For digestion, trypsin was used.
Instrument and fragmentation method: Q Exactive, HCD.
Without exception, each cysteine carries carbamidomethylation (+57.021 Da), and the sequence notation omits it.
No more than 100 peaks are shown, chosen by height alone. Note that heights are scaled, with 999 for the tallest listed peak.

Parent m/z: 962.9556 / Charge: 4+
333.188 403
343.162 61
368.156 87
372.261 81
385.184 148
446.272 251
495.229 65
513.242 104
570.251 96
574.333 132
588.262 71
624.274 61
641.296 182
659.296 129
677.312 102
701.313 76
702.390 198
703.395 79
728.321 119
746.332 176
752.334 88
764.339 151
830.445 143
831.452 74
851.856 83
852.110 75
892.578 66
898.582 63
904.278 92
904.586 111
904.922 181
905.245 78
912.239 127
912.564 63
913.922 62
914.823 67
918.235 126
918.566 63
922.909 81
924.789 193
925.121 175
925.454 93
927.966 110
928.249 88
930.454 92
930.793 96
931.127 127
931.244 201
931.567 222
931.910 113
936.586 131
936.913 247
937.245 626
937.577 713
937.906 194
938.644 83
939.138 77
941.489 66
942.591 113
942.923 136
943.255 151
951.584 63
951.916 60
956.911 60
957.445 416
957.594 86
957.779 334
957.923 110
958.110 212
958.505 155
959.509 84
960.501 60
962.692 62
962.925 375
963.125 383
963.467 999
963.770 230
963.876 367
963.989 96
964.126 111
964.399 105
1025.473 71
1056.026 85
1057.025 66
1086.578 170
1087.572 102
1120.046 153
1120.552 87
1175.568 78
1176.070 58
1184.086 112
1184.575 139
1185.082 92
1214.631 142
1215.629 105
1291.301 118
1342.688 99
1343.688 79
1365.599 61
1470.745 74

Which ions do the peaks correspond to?
333.188: y(3), 446.272: y(4), 574.333: y(5), 702.390: y(6), 830.445: y(7), 958.505: y(8), 1086.578: y(9), 1214.631: y(10), 1342.688: y(11), 1470.745: y(12), 927.966: y(15)²⁺, 1056.026: y(17)²⁺, 1120.046: y(18)²⁺, 1184.086: y(19)²⁺, 677.312: b(8), 764.339: b(9), 941.489: y(8)-NH3, 343.162: b(4)-H2O, 588.262: b(7)-H2O, 659.296: b(8)-H2O, 746.332: b(9)-H2O, 1365.599: b(16)-H2O, 385.184: internal QQQ, 513.242: internal QQQQ, 703.395: y(6) M+1, 831.452: y(7) M+1, 959.509: y(8) M+1, 1087.572: y(9) M+1, 1120.552: y(18)²⁺ M+1, 1215.629: y(10) M+1, 1343.688: y(11) M+1

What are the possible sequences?
TASTSSAASPSSSSSSVQQQQQQQQQQQQQQQLASR
Confidence in the match: 99%

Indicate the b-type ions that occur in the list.
b8 and b9.

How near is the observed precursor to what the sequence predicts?
Theory gives m/z 962.9552; the error is then +0.4 ppm.